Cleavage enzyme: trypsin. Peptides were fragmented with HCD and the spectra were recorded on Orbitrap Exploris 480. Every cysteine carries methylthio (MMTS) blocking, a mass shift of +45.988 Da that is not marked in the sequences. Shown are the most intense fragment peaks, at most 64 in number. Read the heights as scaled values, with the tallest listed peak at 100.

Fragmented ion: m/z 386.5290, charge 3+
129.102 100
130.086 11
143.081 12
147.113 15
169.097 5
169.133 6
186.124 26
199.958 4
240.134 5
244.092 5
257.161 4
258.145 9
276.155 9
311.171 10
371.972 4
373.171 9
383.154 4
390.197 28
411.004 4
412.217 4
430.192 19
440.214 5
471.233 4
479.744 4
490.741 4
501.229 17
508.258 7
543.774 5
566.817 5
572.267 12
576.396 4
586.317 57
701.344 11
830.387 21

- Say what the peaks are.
  147.113 → y1
276.155 → y2
390.197 → y3
586.317 → y5
701.344 → y6
830.387 → y7
479.744 → y8++
508.258 → y9++
543.774 → y10++
143.081 → b2
572.267 → b6
129.102 → y1-H2O
130.086 → y1-NH3
258.145 → y2-H2O
373.171 → y3-NH3
471.233 → y8-NH3++
311.171 → b4-NH3
440.214 → b5-NH3
186.124 → int GK
244.092 → int NE
257.161 → int AGK
430.192 → int GKED

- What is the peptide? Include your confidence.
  {"AAGKEDPVNEK": 0.99}

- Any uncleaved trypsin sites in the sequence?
  1 in total, after K4.

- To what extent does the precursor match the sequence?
  The calculated m/z equals 386.5314; accordingly, the error equals -6.2 ppm.

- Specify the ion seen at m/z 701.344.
  m/z: 701.344 | Ion: y6 | Description: the last 6 residues (DPVNEK), charge 1+

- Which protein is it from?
  Sugar phosphate transporter domain-containing protein (Mp_3g23580, A0AAF6B413), residues 346 to 356.